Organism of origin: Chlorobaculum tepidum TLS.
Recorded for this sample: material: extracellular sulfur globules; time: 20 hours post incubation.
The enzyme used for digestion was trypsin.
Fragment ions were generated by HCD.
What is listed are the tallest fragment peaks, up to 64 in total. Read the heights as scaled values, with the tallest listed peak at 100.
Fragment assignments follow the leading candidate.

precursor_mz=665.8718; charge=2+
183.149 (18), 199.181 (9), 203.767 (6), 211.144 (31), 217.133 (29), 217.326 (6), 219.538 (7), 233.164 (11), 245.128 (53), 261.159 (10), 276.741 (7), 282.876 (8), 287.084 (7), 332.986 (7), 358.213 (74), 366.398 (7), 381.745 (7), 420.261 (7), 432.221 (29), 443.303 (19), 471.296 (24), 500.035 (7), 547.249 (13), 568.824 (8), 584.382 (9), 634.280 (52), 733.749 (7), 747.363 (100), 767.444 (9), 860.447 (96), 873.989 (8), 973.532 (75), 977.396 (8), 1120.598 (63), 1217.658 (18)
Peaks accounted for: a2 = 183.15, b2 = 211.14, int PF-CO = 217.13, int FL-CO = 233.16, int PF = 245.13, int FL = 261.16, b3 = 358.21, y3 = 432.22, a4 = 443.30, b4 = 471.30, y4 = 547.25, b5 = 584.38, y5 = 634.28, y6 = 747.36, y7 = 860.45, y8 = 973.53, y9 = 1120.60, y10 = 1217.66
Top candidate: LPFLLLSDQER
Estimated confidence: almost certain
Formula: C61H99N15O18 | Monoisotopic mass: 1329.7293 Da | Cleavages seen: 8 of 10 | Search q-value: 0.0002 | From protein: thioredoxin-dependent peroxiredoxin (bcp-2, Q8KAZ7) | Measured neutral mass: 1329.729 Da | Residues the ladder does not order: Q9-R11